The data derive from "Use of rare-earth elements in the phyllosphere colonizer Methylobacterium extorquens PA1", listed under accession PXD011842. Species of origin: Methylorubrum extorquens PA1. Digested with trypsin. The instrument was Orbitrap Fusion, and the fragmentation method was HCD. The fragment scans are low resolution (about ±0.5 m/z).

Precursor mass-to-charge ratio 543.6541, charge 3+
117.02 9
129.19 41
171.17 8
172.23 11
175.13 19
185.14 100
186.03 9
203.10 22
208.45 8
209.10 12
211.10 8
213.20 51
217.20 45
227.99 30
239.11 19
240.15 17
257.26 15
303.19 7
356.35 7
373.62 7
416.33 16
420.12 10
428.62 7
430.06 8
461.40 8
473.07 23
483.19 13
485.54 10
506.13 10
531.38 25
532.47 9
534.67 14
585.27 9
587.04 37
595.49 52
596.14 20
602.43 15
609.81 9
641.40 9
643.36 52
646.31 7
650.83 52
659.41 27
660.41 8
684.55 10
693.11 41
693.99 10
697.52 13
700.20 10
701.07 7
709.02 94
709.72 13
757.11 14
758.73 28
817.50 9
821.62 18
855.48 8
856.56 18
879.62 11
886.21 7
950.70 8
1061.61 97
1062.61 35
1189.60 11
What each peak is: y1 +R (175.13) | y2 +K (303.19) | y3 +L (416.33) | y4 +D (531.38) | y5 +A (602.43) | y7 +SQ (817.50) | y8++ +F (483.19) | y9 +P (1061.61) | y10 +K (1189.60) | y10++ (595.49) | y11++ +Q (659.41) | y12++ +V (709.02) | y12+++ (473.07) | y13++ +V (758.73) | b2 +LV (213.20) | a2 (185.14) | y13+++ or b9-NH3++ (506.13) | y4 iso1 (532.47) | y9 iso1 (1062.61)
Candidate: LVVQKPFSQADLKR - high
Modifications: none; Calculated mass: 1627.9410 Da; Share of listed intensity explained: 47%; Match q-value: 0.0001; Protein: Response regulator (BK022_19135, A0A1S1P2M2); Residues: 105-118; Residues the ladder does not order: S8-Q9